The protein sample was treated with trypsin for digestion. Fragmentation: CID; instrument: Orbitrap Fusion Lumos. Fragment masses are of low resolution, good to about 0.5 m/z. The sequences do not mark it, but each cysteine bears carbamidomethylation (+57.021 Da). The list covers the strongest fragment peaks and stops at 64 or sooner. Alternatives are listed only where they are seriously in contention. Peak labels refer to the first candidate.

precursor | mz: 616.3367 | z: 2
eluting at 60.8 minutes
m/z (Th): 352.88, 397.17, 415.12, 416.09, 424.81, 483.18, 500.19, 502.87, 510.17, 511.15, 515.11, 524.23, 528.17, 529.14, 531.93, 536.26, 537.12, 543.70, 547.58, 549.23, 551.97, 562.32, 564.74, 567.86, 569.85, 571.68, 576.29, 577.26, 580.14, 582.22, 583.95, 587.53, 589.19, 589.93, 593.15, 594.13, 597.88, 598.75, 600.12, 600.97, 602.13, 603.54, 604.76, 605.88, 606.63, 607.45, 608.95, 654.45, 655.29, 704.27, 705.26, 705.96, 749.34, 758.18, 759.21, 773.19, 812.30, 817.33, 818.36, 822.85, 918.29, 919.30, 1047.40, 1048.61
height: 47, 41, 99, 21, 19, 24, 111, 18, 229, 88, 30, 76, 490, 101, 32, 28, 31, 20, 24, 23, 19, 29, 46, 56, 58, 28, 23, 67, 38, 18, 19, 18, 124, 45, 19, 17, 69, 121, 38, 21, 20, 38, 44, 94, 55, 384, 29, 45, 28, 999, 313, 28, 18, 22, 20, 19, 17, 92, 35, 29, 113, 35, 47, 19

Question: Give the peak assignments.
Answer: 397.17 = b4-H2O, 415.12 = b4, 416.09 = b4 iso1, 500.19 = a5, 510.17 = b5-H2O, 511.15 = b5-H2O iso1, 524.23 = y9++, 528.17 = b5, 529.14 = b5 iso1, 589.19 = y5-H2O, 607.45 = precursor-H2O++, 704.27 = y6, 705.26 = y6 iso1, 817.33 = y7, 818.36 = y7 iso1, 918.29 = y8, 919.30 = y8 iso1, 1047.40 = y9

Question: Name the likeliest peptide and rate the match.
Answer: IAETLPFNQAK
Certainty: 0.99

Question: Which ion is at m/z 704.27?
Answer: Identity of m/z 704.27: y6 - the last 6 residues (PFNQAK), charge 1+.